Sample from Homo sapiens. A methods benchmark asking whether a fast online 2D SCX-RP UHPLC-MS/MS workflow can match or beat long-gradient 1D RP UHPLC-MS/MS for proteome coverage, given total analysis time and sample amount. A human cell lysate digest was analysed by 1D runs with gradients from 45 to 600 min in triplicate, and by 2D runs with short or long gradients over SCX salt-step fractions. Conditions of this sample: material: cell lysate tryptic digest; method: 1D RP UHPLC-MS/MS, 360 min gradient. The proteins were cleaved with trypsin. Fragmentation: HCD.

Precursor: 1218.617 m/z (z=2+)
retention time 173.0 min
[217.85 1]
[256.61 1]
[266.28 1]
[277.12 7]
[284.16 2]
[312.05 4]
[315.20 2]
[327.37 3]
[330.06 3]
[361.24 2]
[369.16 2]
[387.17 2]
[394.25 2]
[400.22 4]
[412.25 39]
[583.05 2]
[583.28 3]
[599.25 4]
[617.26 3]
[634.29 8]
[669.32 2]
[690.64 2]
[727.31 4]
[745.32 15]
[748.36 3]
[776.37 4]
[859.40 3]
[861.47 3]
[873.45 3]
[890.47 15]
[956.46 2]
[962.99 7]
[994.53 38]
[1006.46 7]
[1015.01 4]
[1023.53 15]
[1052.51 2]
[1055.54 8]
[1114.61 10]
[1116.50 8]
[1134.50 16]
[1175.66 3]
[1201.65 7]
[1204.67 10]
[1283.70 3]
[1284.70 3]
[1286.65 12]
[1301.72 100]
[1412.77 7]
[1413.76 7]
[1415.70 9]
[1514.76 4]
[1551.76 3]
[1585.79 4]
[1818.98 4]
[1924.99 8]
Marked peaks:
y3	315.20
y4	412.25
y9	994.53
y11	1204.67
y12	1301.72
y19 2+	1023.53
b2	277.12
b7	776.37
b9	1006.46
b10	1134.50
y12-H2O	1283.70
y12-NH3	1284.70
y13-NH3	1412.77
y19-NH3 2+	1015.01
b8-H2O	859.40
b10-H2O	1116.50
int(PQQTQ)	583.28
int(PMGTTE)	617.26
Candidates, best first: {"FELPMGTTEQPPLPQQTQPPAK isolated at M+1": "90%"}
Modifications: none
Cleavages seen: 9 of 21